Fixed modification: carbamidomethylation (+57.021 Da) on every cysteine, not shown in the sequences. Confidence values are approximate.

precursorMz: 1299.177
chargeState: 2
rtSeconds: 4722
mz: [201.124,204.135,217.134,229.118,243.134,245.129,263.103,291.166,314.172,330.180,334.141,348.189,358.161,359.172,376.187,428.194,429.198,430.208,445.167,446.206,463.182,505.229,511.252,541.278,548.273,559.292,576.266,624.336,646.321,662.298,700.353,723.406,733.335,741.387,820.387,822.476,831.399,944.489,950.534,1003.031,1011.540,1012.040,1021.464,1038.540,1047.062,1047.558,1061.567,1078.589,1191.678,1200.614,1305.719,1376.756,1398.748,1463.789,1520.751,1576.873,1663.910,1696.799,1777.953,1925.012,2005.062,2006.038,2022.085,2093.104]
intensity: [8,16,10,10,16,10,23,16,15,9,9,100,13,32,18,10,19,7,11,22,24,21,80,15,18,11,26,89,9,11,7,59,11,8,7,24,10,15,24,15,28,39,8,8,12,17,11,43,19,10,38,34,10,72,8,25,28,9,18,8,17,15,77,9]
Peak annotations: 204.135 y2 | 291.166 y3 | 348.189 y4 | 511.252 y5 | 624.336 y6 | 723.406 y7 | 822.476 y8 | 950.534 y9 | 1078.589 y10 | 1191.678 y11 | 1305.719 y12 | 1376.756 y13 | 1463.789 y14 | 1576.873 y15 | 1663.910 y16 | 1777.953 y17 | 1925.012 y18 | 2022.085 y19 | 1011.540 y19^2+ | 2093.104 y20 | 1047.062 y20^2+ | 263.103 b2 | 376.187 b3 | 505.229 b4 | 576.266 b5 | 820.387 b7 | 1021.464 b9 | 330.180 y4-H2O | 1061.567 y10-NH3 | 2005.062 y19-NH3 | 1003.031 y19-NH3^2+ | 1038.540 y20-NH3^2+ | 548.273 a5 | 201.124 SL internal | 217.134 PF-CO internal | 229.118 DI internal | 243.134 IE internal | 245.129 PF internal | 314.172 IEA internal | 358.161 DIE internal | 359.172 PFN internal | 429.198 DIEA internal | 430.208 APFN internal | 446.206 PFNS internal | 559.292 PFNSL internal | 646.321 PFNSLS internal | 1012.040 y19^2+ 13C | 1047.558 y20^2+ 13C | 2006.038 y19-NH3 13C
Sequence: FDIEAPFNSLSANIQQVVLYGSGK, 90%
From protein: UvrABC system protein A (uvrA, A0A6L9JT17) | Location: 330-353 | Protein's organism: Photorhabdus laumondii | Residues whose order the peaks leave open: F1-D2, G23-K24

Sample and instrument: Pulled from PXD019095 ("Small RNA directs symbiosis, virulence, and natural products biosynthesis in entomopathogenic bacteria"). The sample was obtained from Photorhabdus laumondii. Cell pellets lysed in deoxycholate buffer, reduced with TCEP, alkylated with chloroacetamide, trypsin digested, desalted on C18 spin columns; nanoLC C18 30 min gradient on Q Exactive Plus, label-free quantification. Proteolysis was carried out with trypsin.